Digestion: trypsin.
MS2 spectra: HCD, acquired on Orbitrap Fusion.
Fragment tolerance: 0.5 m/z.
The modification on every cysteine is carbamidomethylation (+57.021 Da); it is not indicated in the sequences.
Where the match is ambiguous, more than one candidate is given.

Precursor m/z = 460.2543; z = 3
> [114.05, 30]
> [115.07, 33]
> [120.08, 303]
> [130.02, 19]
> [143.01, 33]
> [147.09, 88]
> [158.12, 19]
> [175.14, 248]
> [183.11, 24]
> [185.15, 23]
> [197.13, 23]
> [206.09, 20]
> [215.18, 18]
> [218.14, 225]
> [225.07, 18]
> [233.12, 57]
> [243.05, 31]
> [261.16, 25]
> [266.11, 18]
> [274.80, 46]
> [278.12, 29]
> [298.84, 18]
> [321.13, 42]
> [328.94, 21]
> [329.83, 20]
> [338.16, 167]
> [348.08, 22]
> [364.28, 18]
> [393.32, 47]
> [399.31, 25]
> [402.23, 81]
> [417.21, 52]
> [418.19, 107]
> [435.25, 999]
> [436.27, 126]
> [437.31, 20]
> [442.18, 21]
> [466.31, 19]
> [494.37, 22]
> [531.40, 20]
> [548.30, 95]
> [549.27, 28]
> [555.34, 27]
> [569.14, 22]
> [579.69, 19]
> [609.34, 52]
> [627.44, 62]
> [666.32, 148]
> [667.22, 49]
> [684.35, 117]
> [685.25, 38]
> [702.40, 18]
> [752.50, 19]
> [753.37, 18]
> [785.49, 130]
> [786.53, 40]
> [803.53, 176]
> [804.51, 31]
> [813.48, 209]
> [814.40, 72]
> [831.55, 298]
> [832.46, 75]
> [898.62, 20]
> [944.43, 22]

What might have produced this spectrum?
  ELRLDGFLPYR (prob. 99%)

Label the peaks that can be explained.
{"imm F": 120.08, "y1": 175.14, "y3^2": 218.14, "b2": 243.05, "y4^2": 274.80, "y2-NH3": 321.13, "y2": 338.16, "b3": 399.31, "y3-NH3": 418.19, "y3": 435.25, "y3+i": 436.27, "b4-H2O": 494.37, "y4": 548.30, "y4+i": 549.27, "b5-H2O": 609.34, "b5": 627.44, "b6-H2O": 666.32, "b6-H2O+i": 667.22, "b6": 684.35, "b6+i": 685.25, "y6": 752.50, "b7-H2O": 813.48, "b7": 831.55, "b7+i": 832.46, "b8": 944.43}

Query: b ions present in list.
b2, b3, b5, b6, b7 and b8.